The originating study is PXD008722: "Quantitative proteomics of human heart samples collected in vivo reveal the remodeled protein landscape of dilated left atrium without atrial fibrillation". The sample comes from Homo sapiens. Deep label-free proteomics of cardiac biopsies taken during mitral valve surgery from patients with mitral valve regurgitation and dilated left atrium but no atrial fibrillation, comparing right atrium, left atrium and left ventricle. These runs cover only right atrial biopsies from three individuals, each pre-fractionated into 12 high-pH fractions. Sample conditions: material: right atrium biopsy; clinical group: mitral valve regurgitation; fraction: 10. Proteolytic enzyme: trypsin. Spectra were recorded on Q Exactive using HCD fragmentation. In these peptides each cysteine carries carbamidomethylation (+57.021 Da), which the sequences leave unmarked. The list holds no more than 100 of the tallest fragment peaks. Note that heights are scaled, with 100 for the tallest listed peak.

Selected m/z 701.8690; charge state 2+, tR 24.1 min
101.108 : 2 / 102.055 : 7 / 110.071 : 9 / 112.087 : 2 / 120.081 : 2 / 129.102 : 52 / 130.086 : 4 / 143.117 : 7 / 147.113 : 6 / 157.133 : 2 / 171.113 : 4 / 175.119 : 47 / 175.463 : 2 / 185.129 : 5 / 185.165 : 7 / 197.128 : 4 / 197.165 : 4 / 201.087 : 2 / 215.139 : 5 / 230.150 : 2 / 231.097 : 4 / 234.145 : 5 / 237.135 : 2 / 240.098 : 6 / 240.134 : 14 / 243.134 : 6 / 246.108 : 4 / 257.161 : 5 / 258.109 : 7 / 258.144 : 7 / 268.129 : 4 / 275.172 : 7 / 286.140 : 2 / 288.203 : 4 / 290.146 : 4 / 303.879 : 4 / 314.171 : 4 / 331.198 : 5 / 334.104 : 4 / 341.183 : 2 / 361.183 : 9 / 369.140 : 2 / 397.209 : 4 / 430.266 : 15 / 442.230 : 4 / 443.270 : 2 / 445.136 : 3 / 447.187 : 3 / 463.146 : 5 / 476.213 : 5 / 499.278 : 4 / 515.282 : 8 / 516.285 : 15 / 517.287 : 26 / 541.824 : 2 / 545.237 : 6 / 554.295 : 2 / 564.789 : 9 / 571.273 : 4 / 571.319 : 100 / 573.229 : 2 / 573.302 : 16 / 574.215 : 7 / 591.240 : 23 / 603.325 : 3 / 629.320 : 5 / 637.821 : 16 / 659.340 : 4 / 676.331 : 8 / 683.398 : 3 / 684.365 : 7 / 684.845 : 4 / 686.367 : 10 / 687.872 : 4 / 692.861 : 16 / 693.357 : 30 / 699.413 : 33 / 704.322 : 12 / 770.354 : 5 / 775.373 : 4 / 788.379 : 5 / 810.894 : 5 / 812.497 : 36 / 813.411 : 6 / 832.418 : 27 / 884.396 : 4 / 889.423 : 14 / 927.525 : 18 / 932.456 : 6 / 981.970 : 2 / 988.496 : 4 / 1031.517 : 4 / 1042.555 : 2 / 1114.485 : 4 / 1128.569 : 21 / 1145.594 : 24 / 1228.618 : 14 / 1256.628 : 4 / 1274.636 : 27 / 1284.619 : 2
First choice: KEW[Dioxidation]DLKPIADR
Certainty: 0.90
Modified residues: dioxidation on W3; Elemental formula: C62H99N17O20; Calculated monoisotopic mass: 1401.7252 Da; Precursor error: -1.3 ppm; Matched intensity: 61%; Backbone bonds with an ion: 9 of 10; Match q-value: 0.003; Protein's organism: Homo sapiens; Stretches of unproven order: P7-I8
Peak labels:
  571.319 y5
  175.119 y1
  812.497 y7
  699.413 y6
  693.357 p-NH3++
  1274.636 y10
  832.418 b6
  1145.594 y9
  591.240 b4
  1128.569 y9-NH3
  927.525 y8
  637.821 y10++
  573.302 y9++
  692.861 p-H2O++
  1228.618 b10
  240.134 b2-H2O
  704.322 b5
  361.183 y3
  564.789 y9-NH3++
  676.331 a5
  258.144 b2
  102.055 immonium E
  574.215 b4-NH3
  463.146 int EW[Dioxidation]D
  476.213 b3
  185.129 int IA
  290.146 y2
  1256.628 y10-H2O
  397.209 int PIAD
  334.104 int W[Dioxidation]D
  445.136 int EW[Dioxidation]D-H2O
  447.187 int W[Dioxidation]DL
  230.150 a2
  101.108 a1
  573.229 b4-H2O
  1042.555 b8
  112.087 immonium R-NH3
  554.295 y5-NH3
  157.133 int IA-CO